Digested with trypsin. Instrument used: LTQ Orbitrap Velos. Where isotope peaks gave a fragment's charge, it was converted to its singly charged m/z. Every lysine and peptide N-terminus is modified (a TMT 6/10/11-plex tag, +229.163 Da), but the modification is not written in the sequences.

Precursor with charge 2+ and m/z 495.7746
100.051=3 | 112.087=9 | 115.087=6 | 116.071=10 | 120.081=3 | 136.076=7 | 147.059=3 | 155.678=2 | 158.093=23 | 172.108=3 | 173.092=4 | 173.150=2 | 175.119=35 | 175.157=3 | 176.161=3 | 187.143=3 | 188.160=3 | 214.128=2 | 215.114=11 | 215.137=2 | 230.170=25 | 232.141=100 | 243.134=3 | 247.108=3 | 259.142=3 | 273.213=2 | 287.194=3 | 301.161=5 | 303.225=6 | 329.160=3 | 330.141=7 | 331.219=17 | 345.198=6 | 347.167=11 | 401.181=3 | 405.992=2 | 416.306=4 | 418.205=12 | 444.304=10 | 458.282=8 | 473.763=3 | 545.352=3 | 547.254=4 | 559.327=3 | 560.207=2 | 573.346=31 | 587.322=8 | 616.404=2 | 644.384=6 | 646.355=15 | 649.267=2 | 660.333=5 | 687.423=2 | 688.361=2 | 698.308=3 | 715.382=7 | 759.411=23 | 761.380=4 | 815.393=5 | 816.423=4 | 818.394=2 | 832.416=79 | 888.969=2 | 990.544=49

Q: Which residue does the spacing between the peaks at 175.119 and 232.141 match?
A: The gap equals 57.022 and corresponds to glycine (G), which has a residue mass of 57.021.

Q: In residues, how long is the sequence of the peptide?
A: 7 residues long.

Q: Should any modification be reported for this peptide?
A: Yes, this peptide carries deamidation on N5.

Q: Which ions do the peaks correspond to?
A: 175.119 = y1 +R; 232.141 = y2 +G; 347.167 = y3 +N[Deamidated]; 418.205 = y4 +A; 547.254 = y5 +E; 660.333 = y6 +I; 331.219 = b1 +T; 444.304 = b2 +I; 573.346 = b3 +E; 644.384 = b4 +A; 759.411 = b5 +N[Deamidated]; 158.093 = y1-NH3; 214.128 = y2-H2O; 215.114 = y2-NH3; 329.160 = y3-H2O; 330.141 = y3-NH3; 401.181 = y4-NH3; 303.225 = a1; 416.306 = a2; 545.352 = a3; 990.544 = parent; 215.137 = internal IE-CO; 243.134 = internal IE; 112.087 = imm R-NH3; 230.170 = whole tag

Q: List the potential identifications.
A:
1. TIEAN[Deamidated]GR | 0.99